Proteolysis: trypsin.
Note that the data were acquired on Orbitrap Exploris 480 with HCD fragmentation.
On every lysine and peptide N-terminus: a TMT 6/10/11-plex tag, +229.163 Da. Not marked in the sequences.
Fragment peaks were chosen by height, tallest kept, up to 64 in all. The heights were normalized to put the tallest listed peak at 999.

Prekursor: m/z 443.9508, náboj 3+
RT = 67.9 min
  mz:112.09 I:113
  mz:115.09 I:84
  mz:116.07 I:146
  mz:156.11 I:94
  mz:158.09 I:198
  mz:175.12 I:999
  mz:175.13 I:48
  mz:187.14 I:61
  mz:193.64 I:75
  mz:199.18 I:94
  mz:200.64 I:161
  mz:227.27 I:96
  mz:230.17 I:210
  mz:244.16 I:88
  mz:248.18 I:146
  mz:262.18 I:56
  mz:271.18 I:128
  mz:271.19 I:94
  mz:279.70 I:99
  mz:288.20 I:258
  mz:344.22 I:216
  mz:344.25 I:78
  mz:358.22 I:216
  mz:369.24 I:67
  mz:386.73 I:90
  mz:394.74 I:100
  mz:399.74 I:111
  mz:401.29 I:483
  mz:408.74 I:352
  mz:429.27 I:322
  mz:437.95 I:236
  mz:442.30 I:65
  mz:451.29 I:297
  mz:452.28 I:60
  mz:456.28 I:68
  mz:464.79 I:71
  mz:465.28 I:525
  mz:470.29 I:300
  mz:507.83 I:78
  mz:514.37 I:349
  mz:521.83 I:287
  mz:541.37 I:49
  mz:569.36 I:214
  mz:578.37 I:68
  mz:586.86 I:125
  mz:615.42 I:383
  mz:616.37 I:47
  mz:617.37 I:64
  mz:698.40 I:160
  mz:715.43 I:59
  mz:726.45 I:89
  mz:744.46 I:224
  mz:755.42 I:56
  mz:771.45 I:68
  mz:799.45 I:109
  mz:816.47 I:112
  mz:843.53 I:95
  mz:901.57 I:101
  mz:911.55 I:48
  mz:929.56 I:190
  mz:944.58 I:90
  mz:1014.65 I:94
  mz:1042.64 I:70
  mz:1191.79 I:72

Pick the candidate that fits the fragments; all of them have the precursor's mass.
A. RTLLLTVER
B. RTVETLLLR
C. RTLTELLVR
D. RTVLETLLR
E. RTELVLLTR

Choice B, RTVETLLLR. Compare the matched b and y ions: 7 for A, 19 for B, 6 for C, 13 for D and 7 for E.

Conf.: 99%
Ion assignments:
imm(R-NH3): 112.09
y1-NH3: 158.09
y1: 175.12
b1²⁺: 193.64
b2²⁺: 244.16
y2-NH3: 271.18
y2: 288.20
b4²⁺: 358.22
b5-H2O²⁺: 399.74
y3: 401.29
b5²⁺: 408.74
prec-H2O³⁺: 437.95
b6-H2O²⁺: 456.28
b6²⁺: 465.28
b2-NH3: 470.29
y4: 514.37
b7²⁺: 521.83
b3-NH3: 569.36
b8²⁺: 578.37
y5: 615.42
b4-NH3: 698.40
b4: 715.43
y6-H2O: 726.45
y6: 744.46
b5-NH3: 799.45
b5: 816.47
y7: 843.53
a6: 901.57
b6-H2O: 911.55
b6: 929.56
y8: 944.58
a7: 1014.65
b7: 1042.64